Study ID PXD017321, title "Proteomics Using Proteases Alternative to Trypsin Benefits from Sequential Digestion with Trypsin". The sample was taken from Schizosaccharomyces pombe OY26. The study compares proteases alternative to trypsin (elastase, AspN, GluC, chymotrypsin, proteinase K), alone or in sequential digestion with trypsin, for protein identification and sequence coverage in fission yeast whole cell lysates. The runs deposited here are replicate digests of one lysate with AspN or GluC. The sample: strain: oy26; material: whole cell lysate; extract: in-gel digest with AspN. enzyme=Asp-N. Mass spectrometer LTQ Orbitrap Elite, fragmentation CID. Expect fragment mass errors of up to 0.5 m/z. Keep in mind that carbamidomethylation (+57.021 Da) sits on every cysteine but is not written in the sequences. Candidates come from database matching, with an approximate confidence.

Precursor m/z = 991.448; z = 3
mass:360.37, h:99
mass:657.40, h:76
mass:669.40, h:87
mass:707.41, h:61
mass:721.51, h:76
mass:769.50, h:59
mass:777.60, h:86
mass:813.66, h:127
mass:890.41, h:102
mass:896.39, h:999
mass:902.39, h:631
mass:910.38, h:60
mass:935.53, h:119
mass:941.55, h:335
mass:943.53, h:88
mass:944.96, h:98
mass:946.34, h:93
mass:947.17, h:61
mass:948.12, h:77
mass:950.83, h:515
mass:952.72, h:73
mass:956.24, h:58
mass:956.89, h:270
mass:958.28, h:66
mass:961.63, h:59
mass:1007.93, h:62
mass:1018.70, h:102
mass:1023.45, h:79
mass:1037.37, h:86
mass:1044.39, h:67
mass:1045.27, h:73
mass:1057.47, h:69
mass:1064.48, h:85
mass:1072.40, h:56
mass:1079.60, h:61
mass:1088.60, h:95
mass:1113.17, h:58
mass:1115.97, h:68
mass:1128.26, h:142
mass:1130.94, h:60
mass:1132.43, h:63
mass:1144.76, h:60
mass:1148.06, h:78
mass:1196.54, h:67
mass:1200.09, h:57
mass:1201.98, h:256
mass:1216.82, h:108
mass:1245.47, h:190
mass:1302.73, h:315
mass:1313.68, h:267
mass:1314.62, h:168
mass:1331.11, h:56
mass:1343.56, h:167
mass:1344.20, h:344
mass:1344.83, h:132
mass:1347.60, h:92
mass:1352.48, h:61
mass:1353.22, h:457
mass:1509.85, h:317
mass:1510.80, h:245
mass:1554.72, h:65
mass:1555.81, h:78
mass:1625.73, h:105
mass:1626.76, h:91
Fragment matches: 1347.60 y11, 946.34 y16++, 721.51 b12++, 1554.72 b13 +I, 777.60 b13++, 1625.73 b14 +A, 813.66 b14++, 1128.26 b19++, 1201.98 b20++ +F, 1245.47 b21++ +S, 902.39 b23+++ +NT, 910.38 b7-H2O, 1343.56 b23-H2O++, 1064.48 b9-H2O or b18++, 1555.81 b13 iso1, 1626.76 b14 iso1
Top candidate: DFFATWCGPCKAIAPKFEQFSNTYS (very likely, 90%)
Formula: C137H190N32O39S2
Calculated monoisotopic mass: 2971.3309 Da
Matched intensity: 25%
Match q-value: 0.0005
From protein: Thioredoxin-1 (trx1, O14463)
Protein's organism: Schizosaccharomyces pombe
Observed mass: 2971.322 Da
Residues the ladder does not order: D1-P9, C10-A12, P15-Q19, N22-T23, Y24-S25